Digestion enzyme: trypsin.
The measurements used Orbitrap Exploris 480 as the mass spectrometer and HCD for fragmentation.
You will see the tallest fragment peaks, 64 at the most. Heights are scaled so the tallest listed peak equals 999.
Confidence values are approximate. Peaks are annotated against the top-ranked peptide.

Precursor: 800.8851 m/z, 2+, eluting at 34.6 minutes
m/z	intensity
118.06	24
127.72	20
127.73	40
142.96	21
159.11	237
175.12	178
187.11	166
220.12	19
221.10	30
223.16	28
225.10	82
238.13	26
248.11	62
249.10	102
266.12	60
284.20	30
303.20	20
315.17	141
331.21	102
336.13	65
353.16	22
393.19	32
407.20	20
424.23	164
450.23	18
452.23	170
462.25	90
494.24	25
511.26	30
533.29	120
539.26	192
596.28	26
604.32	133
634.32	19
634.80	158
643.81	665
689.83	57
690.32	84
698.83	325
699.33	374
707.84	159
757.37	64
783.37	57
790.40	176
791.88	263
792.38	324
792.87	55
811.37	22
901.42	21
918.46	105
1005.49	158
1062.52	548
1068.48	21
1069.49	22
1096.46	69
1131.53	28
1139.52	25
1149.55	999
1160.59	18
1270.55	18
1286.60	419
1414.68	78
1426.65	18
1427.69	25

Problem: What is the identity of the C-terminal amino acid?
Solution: The residue is arginine (R).

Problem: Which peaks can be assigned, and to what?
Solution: 175.12 -> y1 +R, 331.21 -> y3 +GV, 462.25 -> y4 +M, 533.29 -> y5 +A, 604.32 -> y6 +A, 790.40 -> y7 +W, 918.46 -> y8 +Q, 1005.49 -> y9 +S, 1062.52 -> y10 +G, 1149.55 -> y11 +S, 1286.60 -> y12 +H, 643.81 -> y12²⁺, 1414.68 -> y13 +Q, 707.84 -> y13²⁺, 757.37 -> y14²⁺ +V, 187.11 -> b2 +SV, 315.17 -> b3 +Q, 452.23 -> b4 +H, 539.26 -> b5 +S, 596.28 -> b6 +G, 811.37 -> b8 +SQ, 1068.48 -> b10 +WA, 1139.52 -> b11 +A, 1270.55 -> b12 +M, 1426.65 -> b14 +GV, 1131.53 -> y11-H2O, 634.80 -> y12-H2O²⁺, 698.83 -> y13-H2O²⁺, 699.33 -> y13-NH3²⁺, 159.11 -> a2, 424.23 -> a4, 511.26 -> a5, 783.37 -> a8, 791.88 -> prec-H2O²⁺, 225.10 -> internal HS, 238.13 -> internal QH-CO, 266.12 -> internal QH, 353.16 -> internal QHS, 792.38 -> prec-H2O²⁺ M+1

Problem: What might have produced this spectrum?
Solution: SVQHSGSQWAAMGVR (almost certain, 99%)

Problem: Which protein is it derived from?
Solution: Lytic murein transglycosylase (Pden_2510, A1B503), residues 275 to 289.

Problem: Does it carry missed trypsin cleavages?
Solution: Zero missed sites.

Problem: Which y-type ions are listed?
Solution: y1, y3, y4, y5, y6, y7, y8, y9, y10, y11, y12, y13 and y14.